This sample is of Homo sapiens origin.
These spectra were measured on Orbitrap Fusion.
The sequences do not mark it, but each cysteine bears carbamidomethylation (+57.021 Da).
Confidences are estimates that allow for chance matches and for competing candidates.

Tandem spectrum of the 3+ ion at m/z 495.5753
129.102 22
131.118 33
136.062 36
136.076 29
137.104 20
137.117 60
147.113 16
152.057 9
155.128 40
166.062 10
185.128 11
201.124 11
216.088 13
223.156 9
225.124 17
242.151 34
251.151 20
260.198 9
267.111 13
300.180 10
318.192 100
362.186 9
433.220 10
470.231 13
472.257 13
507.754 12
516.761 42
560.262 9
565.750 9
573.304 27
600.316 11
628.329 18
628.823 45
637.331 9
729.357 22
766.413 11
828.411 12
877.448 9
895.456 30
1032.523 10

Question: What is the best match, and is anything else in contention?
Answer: LQLHES(+79.97)QK(+8.01)DYK(+8.01), probability 99%

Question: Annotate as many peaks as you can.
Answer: 136.076 immonium Y | 137.117 y1-18 | 155.128 y1 | 223.156 int(LH-28) | 225.124 b2-17 | 242.151 b2 | 251.151 int(LH) | 267.111 int(HE) | 300.180 y2-18 | 318.192 y2 | 433.220 y3 | 516.761 y8-98(2+) | 565.750 y8(2+) | 573.304 y9-98(2+) | 637.331 y10-98(2+) | 766.413 y6-98 | 895.456 y7-98 | 1032.523 y8-98

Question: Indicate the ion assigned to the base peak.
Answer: m/z 318.192 is identified as y2, representing the last 2 residues (YK), charge 1+.

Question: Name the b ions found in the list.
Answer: b2.